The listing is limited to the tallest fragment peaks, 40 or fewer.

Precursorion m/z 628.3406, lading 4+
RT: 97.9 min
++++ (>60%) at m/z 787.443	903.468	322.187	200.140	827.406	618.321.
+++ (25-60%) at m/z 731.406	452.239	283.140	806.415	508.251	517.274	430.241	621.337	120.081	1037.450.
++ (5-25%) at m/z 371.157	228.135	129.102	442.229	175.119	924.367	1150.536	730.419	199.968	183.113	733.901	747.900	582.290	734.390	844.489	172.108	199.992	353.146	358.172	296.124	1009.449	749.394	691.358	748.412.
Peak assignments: Imm-F at 120.081 | y1 at 175.119 | PGQ internal at 283.140 | y2 at 322.187 | b3 at 358.172 | b12+++ at 442.229 | y8++ at 452.239 | y4 at 508.251 | PGQIAD internal at 582.290 | y5 at 621.337 | b13++ at 691.358 | b14++ at 747.900 | y6 at 749.394 | y7 at 806.415 | y8 at 903.468
Top hit: KDNPNDKLVVNSGLIPGQIADFR
Confidence in the match: near certain, 99%
Mods: none; Molecular formula: C110H180N32O35; Precursor mass error: +1.8 ppm; Explained intensity: 40%; Bonds covered: 11 of 22; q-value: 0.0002; Protein: Apolipophorin (GEV33_014302, A0A8J6LD42); Protein's organism: Tenebrio molitor

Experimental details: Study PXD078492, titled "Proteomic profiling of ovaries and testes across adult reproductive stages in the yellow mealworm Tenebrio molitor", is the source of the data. Origin (species): Tenebrio molitor. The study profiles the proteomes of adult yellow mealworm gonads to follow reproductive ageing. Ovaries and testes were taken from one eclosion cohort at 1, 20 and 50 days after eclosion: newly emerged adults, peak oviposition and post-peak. The sample: material: ovary; time: 1 days post-eclosion. Digested with trypsin. Instrument: Q Exactive HF, HCD.